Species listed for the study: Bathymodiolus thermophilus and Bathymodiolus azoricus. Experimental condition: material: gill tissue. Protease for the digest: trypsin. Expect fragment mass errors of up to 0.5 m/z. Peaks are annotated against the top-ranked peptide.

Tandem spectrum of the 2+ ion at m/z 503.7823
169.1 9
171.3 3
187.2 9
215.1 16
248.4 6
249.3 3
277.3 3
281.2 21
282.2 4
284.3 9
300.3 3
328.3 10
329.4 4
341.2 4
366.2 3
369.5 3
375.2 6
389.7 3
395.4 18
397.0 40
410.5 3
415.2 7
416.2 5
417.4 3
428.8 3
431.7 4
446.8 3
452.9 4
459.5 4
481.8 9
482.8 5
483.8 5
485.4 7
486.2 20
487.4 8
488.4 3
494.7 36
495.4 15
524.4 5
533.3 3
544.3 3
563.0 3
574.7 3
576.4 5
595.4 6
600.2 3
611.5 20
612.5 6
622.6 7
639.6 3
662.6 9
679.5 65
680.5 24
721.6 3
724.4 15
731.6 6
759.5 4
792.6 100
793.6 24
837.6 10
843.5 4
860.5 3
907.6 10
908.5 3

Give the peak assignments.
187.2 a2
215.1 b2
300.3 a3
328.3 b3
395.4 y3
397.0 y7 2+
494.7 precursor-H2O 2+
595.4 b6-NH3
679.5 y6
680.5 y6 M+1
759.5 b7
792.6 y7
793.6 y7 M+1
843.5 b8-NH3
860.5 b8
907.6 y8
908.5 y8 M+1

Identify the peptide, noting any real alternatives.
* VDIGNIFTK [firm]

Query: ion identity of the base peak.
m/z 792.6 is y7: the last 7 residues (IGNIFTK), charge 1+.

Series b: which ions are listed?
b2, b3, b7 and b8.

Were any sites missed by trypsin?
No, none.

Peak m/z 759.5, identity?
Identity of m/z 759.5: b7 - the first 7 residues (VDIGNIF), charge 1+.